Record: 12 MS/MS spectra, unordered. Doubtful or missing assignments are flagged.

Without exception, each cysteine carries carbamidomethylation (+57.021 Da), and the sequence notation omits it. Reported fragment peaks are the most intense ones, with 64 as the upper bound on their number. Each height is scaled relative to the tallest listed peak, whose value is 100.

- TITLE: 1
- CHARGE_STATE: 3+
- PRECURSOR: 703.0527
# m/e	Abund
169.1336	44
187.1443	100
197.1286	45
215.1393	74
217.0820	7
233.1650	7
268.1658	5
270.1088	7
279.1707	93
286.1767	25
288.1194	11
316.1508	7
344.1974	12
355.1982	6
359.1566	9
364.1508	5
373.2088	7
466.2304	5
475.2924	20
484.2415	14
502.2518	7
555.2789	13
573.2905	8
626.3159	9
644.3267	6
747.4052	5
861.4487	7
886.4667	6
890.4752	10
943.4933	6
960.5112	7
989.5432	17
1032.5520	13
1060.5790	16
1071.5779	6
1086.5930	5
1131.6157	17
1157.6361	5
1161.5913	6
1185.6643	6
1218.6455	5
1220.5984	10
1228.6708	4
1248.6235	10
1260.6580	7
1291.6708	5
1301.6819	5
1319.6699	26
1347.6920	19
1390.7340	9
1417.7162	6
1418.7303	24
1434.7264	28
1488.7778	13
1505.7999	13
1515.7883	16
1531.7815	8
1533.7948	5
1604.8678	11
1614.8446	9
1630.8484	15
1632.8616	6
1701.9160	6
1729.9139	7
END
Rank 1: no peptide assigned

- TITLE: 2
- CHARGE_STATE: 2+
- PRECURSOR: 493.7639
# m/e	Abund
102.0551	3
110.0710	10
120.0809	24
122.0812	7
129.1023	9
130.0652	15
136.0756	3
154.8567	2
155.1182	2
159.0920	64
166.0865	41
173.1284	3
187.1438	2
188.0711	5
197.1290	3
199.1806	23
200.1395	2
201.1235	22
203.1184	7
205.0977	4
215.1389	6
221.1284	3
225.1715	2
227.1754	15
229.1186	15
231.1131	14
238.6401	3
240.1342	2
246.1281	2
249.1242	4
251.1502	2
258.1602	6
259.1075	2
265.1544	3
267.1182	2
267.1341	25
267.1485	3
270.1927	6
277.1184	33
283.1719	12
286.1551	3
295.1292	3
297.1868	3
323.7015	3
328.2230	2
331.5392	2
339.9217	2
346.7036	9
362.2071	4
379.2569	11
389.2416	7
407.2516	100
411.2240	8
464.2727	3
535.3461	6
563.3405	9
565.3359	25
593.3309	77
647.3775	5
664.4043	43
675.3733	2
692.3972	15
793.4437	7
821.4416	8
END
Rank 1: RLHWVEF
Probability correct: 85%
Peak identities: 407.25 b3, 593.33 b4, 159.09 imm W, 664.40 a5, 166.09 y1, 277.12 y2-H2O, 565.34 a4, 120.08 imm F, 201.12 int(VE-CO), 692.40 b5, 229.12 int(VE), 379.26 a3, 110.07 imm H, 346.70 b5 2+, 821.44 b6, 411.22 b6 2+, 793.44 a6, 389.24 b3-H2O, 270.19 b2, 258.16 int(WV-CO), 286.16 int(WV), 295.13 y2, 102.06 imm E, 675.37 b5-NH3, 251.15 int(LH)

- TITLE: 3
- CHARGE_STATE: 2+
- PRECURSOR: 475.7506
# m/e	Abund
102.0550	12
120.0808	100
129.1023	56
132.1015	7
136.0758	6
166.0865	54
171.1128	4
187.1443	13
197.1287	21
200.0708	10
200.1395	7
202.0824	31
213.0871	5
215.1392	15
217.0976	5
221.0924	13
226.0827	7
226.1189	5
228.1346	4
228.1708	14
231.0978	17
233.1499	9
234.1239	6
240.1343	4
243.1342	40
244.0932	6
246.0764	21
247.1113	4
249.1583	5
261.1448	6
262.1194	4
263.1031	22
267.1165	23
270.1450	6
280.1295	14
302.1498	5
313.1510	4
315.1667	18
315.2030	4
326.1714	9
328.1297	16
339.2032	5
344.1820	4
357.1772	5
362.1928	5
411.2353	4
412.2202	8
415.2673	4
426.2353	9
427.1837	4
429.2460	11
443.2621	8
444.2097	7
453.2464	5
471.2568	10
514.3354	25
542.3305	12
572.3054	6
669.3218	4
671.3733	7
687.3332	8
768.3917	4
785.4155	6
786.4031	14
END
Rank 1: VKSNIENF
Probability correct: 95%
Peak identities: 120.08 imm F, 166.09 y1, 514.34 a5, 263.10 y2-NH3, 315.17 int(SNI), 228.17 b2, 280.13 y2, 102.06 imm E, 542.33 b5, 429.25 b4, 443.26 int(KSNI), 412.22 b4-NH3, 444.21 int(SNIE), 671.37 b6, 785.42 b7, 357.18 int(NIE), 315.20 b3, 262.12 y2-H2O, 768.39 b7-NH3, 411.24 b4-H2O

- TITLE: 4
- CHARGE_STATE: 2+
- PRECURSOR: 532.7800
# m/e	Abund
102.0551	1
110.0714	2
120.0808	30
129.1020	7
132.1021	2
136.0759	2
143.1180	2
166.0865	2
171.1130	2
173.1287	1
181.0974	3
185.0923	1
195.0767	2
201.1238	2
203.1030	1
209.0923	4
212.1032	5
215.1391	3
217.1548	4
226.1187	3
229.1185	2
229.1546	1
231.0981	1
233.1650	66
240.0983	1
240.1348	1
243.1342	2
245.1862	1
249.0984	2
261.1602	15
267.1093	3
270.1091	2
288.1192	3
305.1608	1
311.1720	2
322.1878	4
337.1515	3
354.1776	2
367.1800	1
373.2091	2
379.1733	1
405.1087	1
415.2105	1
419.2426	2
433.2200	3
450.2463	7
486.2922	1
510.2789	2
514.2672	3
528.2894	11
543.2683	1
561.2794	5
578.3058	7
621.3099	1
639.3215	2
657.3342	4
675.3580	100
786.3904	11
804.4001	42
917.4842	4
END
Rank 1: unidentified

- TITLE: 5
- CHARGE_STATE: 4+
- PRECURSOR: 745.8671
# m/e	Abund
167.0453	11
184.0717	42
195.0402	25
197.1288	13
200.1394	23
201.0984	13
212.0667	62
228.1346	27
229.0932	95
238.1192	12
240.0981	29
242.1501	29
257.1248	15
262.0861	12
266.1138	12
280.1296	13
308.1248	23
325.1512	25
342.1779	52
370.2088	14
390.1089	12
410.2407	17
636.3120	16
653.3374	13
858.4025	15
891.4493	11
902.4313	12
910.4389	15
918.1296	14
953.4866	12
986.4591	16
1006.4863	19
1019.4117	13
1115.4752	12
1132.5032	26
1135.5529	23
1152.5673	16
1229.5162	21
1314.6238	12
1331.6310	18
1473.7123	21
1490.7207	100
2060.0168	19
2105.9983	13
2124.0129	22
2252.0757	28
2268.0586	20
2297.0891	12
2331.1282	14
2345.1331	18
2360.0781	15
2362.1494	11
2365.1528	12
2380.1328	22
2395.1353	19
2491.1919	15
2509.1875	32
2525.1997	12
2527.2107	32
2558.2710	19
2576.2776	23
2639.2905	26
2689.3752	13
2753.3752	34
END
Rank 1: NNLIDNVRDEM[+15.9949]QKNKELQEHQQQL
Probability correct: 90%
Peak identities: 229.09 b2, 212.07 b2-NH3, 342.18 b3, 2509.19 y20-NH3, 242.15 y2-H2O, 2639.29 y21, 325.15 b3-NH3, 636.31 y5-NH3, 1152.57 y9, 910.44 y7, 370.21 y3-H2O, 918.13 y22 3+, 653.34 y5, 201.10 a2

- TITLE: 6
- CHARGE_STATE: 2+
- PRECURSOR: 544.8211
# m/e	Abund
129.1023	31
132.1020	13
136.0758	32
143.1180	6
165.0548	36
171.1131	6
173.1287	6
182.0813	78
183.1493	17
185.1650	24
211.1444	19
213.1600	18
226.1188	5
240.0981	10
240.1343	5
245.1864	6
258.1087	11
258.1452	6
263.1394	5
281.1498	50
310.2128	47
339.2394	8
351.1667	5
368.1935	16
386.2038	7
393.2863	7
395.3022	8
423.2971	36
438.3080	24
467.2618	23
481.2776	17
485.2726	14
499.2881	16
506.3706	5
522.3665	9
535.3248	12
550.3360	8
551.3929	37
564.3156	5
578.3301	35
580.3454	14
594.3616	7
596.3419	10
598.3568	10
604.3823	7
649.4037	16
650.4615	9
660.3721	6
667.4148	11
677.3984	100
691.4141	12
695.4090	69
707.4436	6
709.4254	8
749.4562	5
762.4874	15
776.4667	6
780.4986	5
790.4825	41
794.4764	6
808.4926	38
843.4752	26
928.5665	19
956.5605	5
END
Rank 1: EQKPIVIVY
Probability correct: 95%
Peak identities: 677.40 b6-H2O, 182.08 y1, 695.41 b6, 281.15 y2, 310.21 int(PIV), 790.48 b7-H2O, 808.49 b7, 423.30 int(PIVI), 578.33 b5-H2O, 136.08 imm Y, 185.17 int(IV-CO), 438.31 int(KPIV), 211.14 int(PI), 213.16 int(IV), 183.15 int(PI-CO), 368.19 b3-H2O, 667.41 a6, 258.11 b2, 596.34 b5, 240.10 b2-H2O, 522.37 int(PIVIV), 339.24 int(KPI), 386.20 b3, 780.50 a7, 263.14 y2-H2O

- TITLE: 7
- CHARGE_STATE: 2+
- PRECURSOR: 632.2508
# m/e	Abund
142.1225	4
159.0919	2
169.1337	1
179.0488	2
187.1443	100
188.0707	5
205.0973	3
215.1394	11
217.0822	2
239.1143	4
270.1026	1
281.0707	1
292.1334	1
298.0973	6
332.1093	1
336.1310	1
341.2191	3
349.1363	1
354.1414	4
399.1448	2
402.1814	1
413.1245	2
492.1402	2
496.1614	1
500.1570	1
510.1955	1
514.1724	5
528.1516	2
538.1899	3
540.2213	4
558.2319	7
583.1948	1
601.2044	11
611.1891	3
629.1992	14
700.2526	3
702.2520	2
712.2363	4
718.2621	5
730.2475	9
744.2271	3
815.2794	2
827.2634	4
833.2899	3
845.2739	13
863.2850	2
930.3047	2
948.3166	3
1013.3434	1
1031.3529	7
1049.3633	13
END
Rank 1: TITDDCHTDW
Probability correct: 99%
Peak identities: 187.14 a2, 1049.36 y8, 215.14 b2, 558.23 y4, 1031.35 y8-H2O, 298.10 int(CH), 718.26 y5, 514.17 int(DCHT), 540.22 y4-H2O, 239.11 int(HT), 354.14 int(HTD), 948.32 y7, 833.29 y6, 205.10 y1, 700.25 y5-H2O, 217.08 int(TD), 413.12 int(DCH), 528.15 int(DDCH), 159.09 imm W, 492.14 int(TDDC), 815.28 y6-H2O, 930.30 y7-H2O, 399.14 int(CHT), 332.11 int(TDD), 336.13 int(HTD-H2O), 270.10 int(CH-CO)

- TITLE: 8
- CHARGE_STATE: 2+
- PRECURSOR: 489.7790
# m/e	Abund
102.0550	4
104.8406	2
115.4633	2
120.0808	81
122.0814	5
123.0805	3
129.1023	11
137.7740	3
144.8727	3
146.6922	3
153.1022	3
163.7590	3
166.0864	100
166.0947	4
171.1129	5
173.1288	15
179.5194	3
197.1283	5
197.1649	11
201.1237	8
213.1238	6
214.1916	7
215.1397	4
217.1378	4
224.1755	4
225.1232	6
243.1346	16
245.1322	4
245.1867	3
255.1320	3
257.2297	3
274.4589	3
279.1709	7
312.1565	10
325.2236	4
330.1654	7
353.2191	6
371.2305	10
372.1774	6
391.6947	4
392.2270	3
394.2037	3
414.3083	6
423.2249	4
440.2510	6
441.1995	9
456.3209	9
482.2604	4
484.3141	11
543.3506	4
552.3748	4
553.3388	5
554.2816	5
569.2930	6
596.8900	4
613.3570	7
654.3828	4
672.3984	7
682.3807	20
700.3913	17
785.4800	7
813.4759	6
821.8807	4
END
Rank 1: not identified

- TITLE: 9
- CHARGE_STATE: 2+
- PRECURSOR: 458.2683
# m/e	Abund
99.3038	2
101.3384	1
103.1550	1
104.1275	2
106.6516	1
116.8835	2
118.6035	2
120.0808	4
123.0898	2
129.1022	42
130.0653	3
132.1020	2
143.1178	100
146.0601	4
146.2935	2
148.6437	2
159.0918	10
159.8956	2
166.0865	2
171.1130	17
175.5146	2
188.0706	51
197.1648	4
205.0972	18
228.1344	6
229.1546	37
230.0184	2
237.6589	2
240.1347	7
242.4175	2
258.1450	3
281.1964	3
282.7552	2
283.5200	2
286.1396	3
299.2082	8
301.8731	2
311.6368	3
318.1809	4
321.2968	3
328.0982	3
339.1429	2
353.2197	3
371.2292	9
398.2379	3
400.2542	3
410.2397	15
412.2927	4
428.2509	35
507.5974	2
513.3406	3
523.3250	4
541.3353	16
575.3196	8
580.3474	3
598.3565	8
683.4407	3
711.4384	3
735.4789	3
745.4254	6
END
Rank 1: GIGLKELW
Probability correct: 80%
Peak identities: 143.12 a2, 428.25 int(GLKE), 205.10 y1, 171.11 b2, 159.09 imm W, 371.23 int(LKE), 299.21 int(GLK), 575.32 y4, 598.36 b6, 228.13 b3, 745.43 y6, 412.29 int(IGLK), 318.18 y2, 711.44 b7, 353.22 int(LKE-H2O), 683.44 a7, 580.35 b6-H2O

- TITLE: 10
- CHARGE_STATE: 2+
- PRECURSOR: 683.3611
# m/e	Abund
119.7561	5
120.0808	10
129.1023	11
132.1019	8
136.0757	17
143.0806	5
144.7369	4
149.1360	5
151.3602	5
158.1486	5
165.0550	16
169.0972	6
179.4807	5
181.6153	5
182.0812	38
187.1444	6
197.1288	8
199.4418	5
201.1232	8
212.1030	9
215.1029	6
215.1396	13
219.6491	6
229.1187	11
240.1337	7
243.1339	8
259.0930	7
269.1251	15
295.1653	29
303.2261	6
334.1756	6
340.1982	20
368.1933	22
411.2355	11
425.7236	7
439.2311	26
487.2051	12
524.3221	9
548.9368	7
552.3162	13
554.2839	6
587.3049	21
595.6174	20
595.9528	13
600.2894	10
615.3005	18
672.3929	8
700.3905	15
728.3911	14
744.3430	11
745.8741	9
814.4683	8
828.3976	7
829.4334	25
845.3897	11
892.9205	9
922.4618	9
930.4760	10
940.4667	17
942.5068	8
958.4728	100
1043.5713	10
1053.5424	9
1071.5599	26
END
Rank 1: LTEKDIEEILY
Probability correct: 99%
Peak identities: 958.47 b8, 182.08 y1, 295.17 y2, 1071.56 b9, 829.43 b7, 587.30 b5, 136.08 imm Y, 940.47 b8-H2O, 700.39 b6, 215.14 b2, 487.21 int(DIEE), 930.48 a8, 1043.57 a9, 1053.54 b9-H2O, 197.13 b2-H2O, 672.39 a6, 187.14 a2

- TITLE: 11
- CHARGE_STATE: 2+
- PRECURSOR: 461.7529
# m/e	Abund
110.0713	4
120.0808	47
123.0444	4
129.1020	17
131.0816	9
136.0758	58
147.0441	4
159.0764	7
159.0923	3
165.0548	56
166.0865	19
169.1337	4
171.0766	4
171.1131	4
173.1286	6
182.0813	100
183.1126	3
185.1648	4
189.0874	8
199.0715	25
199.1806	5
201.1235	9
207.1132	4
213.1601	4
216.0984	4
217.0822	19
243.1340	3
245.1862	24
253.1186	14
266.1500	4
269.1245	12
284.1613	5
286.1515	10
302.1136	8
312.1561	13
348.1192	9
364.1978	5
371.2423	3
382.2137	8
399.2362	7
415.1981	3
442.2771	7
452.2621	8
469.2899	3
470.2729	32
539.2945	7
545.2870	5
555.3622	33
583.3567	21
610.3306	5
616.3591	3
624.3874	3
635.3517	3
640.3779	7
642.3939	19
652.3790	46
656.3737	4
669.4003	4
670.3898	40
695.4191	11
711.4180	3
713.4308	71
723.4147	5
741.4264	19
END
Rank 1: ERLAISAY
Probability correct: 95%
Peak identities: 182.08 y1, 713.43 a7, 136.08 imm Y, 652.38 b6-H2O, 670.39 b6, 555.36 a5, 470.27 b4, 583.36 b5, 741.43 b7, 642.39 a6, 253.12 y2, 269.12 b2-NH3, 286.15 b2, 131.08 int(SA-CO), 201.12 int(IS), 452.26 b4-H2O, 442.28 a4, 159.08 int(SA), 399.24 b3, 173.13 int(IS-CO), 723.41 b7-H2O, 183.11 int(IS-H2O), 371.24 a3

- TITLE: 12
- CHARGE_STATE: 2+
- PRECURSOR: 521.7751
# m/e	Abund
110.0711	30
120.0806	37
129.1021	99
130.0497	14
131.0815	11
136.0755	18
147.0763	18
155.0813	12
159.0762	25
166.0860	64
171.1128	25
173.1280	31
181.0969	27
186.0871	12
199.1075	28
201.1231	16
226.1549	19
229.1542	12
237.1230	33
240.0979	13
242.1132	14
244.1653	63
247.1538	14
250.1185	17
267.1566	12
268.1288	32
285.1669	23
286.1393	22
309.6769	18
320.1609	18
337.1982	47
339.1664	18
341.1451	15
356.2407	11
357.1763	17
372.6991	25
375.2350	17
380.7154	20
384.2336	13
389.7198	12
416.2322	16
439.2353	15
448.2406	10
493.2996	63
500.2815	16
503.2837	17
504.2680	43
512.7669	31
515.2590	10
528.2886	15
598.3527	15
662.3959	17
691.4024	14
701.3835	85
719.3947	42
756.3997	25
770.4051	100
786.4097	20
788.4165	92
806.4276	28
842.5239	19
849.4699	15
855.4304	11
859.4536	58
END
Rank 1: QRVHPTSAF
Probability correct: 95%
Peak identities: 788.42 b7-H2O, 701.38 b6-H2O, 166.09 y1, 859.45 b8-H2O, 504.27 b4-NH3, 719.39 b6, 120.08 imm F, 237.12 y2, 268.13 int(PTS-H2O), 512.77 precursor-H2O 2+, 110.07 imm H, 806.43 b7, 285.17 b2, 286.14 int(PTS), 309.68 b5 2+, 357.18 int(PTSA), 503.28 b4-H2O, 439.24 b8 2+, 691.40 a6, 384.23 b3, 267.16 b2-H2O, 356.24 a3

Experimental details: In terms of species, the sample is from Caenorhabditis elegans. The study asks whether the disordered C-terminal domain of the synaptonemal complex protein SYP-4 carries phosphorylation sites that regulate meiotic crossovers in C. elegans. HA-tagged SYP-4 was immunoprecipitated from meiotic nuclei of synchronised young adults (three biological replicates; two trypsin-digested, one chymotrypsin-digested) and analysed for phosphosites. There are no treatment or genotype comparisons. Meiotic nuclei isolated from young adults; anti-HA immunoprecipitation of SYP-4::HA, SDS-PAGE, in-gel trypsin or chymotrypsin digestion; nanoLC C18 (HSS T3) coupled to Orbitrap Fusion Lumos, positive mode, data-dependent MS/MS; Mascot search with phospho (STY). Digest: chymotrypsin.